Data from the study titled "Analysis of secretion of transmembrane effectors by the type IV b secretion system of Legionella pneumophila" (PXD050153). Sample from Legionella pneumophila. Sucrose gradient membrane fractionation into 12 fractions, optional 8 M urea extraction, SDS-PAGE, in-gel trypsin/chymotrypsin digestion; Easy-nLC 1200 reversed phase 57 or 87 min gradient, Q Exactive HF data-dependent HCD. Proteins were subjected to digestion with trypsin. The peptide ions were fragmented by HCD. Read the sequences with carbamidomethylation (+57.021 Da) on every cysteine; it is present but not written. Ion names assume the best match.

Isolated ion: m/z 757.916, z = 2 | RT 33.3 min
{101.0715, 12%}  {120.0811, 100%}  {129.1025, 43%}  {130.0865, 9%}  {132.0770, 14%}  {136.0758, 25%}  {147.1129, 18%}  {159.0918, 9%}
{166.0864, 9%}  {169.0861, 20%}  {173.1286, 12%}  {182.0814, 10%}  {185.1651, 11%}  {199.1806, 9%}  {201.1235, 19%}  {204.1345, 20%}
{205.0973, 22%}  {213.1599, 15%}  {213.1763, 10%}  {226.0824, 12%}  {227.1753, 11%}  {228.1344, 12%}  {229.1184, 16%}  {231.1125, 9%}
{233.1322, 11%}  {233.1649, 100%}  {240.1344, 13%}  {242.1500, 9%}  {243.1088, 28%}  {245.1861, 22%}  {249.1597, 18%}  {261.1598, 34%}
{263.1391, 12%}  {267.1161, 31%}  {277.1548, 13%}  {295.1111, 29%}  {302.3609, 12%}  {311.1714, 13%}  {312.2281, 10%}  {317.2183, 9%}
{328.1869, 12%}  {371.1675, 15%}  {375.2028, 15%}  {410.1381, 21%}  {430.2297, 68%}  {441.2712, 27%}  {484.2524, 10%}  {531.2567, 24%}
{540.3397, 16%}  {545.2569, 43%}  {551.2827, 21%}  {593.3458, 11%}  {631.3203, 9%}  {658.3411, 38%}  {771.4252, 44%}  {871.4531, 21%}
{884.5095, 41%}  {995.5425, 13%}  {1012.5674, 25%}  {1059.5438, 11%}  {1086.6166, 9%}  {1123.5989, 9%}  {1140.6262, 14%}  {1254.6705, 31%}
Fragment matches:
101.0715  immonium Q
120.0811  immonium F
129.1025  y_1-H2O
130.0865  y_1-NH3
147.1129  y_1
199.1806  int. LL-CO
201.1235  int. ID-CO
227.1753  int. LL
228.1344  int. IN
229.1184  int. ID
233.1649  a_2
242.1500  int. QL
243.1088  int. NQ
261.1598  b_2
371.1675  int. NQQ
375.2028  b_3
430.2297  y_4
484.2524  int. INQQ
545.2569  y_5
631.3203  b_5
658.3411  y_6
771.4252  y_7
884.5095  y_8
995.5425  y_9-NH3
1012.5674  y_9
1123.5989  y_10-NH3
1140.6262  y_10
1254.6705  y_11
Peptide: FINQQLLIDGPEK
Confidence: very high, 99%
Chemical formula: C69H111N17O21
Monoisotopic mass: 1513.8140 Da
Share of listed intensity explained: 58%
Bonds covered: 9 of 12
Stretches of unproven order: F1-I2, G10-E12